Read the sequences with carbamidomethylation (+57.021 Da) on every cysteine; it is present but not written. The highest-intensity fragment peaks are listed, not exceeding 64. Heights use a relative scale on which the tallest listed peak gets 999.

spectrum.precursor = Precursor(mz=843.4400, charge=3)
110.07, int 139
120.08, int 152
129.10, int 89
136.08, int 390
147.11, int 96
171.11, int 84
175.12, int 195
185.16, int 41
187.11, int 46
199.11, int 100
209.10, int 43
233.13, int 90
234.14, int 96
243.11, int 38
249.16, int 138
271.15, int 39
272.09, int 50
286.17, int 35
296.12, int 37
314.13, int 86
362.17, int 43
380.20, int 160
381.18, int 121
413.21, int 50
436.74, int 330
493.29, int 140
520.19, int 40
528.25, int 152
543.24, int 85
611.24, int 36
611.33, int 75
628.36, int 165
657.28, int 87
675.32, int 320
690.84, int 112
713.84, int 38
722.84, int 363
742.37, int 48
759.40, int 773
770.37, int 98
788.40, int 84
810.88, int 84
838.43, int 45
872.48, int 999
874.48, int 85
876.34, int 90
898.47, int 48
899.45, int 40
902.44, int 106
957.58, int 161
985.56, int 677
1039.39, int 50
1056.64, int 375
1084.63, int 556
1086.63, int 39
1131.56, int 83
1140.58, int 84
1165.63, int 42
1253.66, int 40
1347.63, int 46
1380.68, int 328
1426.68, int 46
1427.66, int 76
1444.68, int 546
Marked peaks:
* 147.11 = y1 +K
* 234.14 = y2 +S
* 381.18 = y3 +M[+15.9949]
* 528.25 = y4 +F
* 675.32 = y5 +F
* 788.40 = y6 +I
* 902.44 = y7 +N
* 1131.56 = y9 +TQ
* 1347.63 = y11 +TD
* 1444.68 = y12 +P
* 722.84 = y12++
* 271.15 = b2 +NR
* 628.36 = b5 +PFL
* 759.40 = b6 +M
* 380.20 = b6++
* 872.48 = b7 +I
* 436.74 = b7++
* 985.56 = b8 +I
* 493.29 = b8++
* 1084.63 = b9 +V
* 129.10 = y1-H2O
* 1380.68 = y12-CH4SO
* 1427.66 = y12-NH3
* 690.84 = y12-CH4SO++
* 713.84 = y12-H2O++
* 611.33 = b5-NH3
* 742.37 = b6-NH3
* 1056.64 = a9
* 171.11 = PT-CO internal
* 199.11 = PT internal
* 243.11 = QN internal
* 296.12 = PTD-H2O internal
* 314.13 = PTD internal
* 543.24 = PTDTQ internal
* 657.28 = PTDTQN internal
* 120.08 = imm F
Assignment: NRPFLMIIVPTDTQNIFFM[+15.9949]SK - confident
Formula: C116H182N28O31S2 | Theoretical neutral mass: 2527.2967 Da | From protein: Alpha-1-antichymotrypsin (SERPINA3, P01011) | Neutral mass: 2527.298 Da | Order taken from the database: N1-R2, P3-L5, T11-D12, T13-Q14

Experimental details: Sample organism: Homo sapiens. Recorded for this sample: material: urine; clinical group: healthy; extract: protein fraction (ultrafiltration retentate, digested); fraction: fraction 7-9; method: LC-MS/MS, Q Exactive. The fragments were produced by HCD.